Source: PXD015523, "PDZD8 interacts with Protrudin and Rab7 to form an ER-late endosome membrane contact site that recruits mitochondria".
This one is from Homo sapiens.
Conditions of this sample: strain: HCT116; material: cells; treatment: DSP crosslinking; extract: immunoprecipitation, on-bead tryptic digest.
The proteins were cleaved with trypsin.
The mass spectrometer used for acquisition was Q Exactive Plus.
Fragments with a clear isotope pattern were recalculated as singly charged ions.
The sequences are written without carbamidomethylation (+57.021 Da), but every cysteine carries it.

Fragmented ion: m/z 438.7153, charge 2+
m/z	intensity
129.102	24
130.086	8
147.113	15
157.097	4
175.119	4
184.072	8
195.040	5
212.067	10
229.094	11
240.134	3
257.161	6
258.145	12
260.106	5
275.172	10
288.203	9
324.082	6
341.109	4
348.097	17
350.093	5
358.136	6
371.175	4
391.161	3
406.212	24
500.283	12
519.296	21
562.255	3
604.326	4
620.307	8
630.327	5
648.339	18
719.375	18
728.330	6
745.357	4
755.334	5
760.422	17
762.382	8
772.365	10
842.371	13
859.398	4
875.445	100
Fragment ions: 147.113 y(1) +K, 275.172 y(2) +Q, 406.212 y(3) +M, 519.296 y(4) +L, 648.339 y(5) +E, 762.382 y(6) +N, 229.094 b(2) +NN, 358.136 b(3) +E, 129.102 y(1)-18, 130.086 y(1)-17, 257.161 y(2)-18, 258.145 y(2)-17, 630.327 y(5)-18, 745.357 y(6)-17, 212.067 b(2)-17, 341.109 b(3)-17
Ranked matches:
* NNELMQK (confidence 99%)
Modifications: none
Calculated mass: 875.4171 Da
Share of listed intensity explained: 40%
Bonds covered: 6 of 6
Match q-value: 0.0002
Protein's organism: Homo sapiens
Observed mass: 875.416 Da